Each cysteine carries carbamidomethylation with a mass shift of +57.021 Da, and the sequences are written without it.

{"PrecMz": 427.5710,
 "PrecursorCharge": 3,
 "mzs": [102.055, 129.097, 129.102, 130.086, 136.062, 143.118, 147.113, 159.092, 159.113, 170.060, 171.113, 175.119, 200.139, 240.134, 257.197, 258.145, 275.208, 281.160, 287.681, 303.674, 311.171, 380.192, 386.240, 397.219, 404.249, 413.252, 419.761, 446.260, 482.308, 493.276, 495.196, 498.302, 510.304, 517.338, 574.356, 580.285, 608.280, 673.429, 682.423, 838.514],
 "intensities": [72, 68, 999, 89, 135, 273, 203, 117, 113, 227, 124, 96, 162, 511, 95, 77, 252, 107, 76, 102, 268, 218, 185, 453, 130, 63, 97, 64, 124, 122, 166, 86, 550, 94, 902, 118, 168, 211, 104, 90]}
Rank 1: KAS[+79.9663]QLVGIEKK, 0.99
Formula: C53H98N15O19P
Calculated mass: 1279.6901 Da
Precursor mass error: +0.8 ppm
Intensity explained: 73%
Cleavages seen: 8 of 10
Precursor neutral mass: 1279.691 Da
Residues whose order the peaks leave open: K1-A2, S3-Q4
Explained peaks: 102.055 immonium E, 129.102 y1-H2O, 130.086 y1-NH3, 143.118 GI-CO internal, 147.113 y1, 171.113 GI internal, 200.139 b2, 240.134 EK-H2O internal, 257.197 y2-H2O, 258.145 EK internal, 275.208 y2, 287.681 y5²⁺, 386.240 y3-H2O, 397.219 b4-H3PO4, 404.249 y3, 495.196 b4, 510.304 b5-H3PO4, 517.338 y4, 574.356 y5, 580.285 a5, 608.280 b5, 673.429 y6

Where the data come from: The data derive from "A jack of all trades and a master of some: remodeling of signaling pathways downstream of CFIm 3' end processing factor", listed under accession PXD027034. The analysed material came from Homo sapiens. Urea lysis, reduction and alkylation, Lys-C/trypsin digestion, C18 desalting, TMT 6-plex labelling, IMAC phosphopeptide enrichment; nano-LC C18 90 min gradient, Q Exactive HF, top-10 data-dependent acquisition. Experimental condition: material: cultured cells (cell line). Acquisition was done on Q Exactive HF.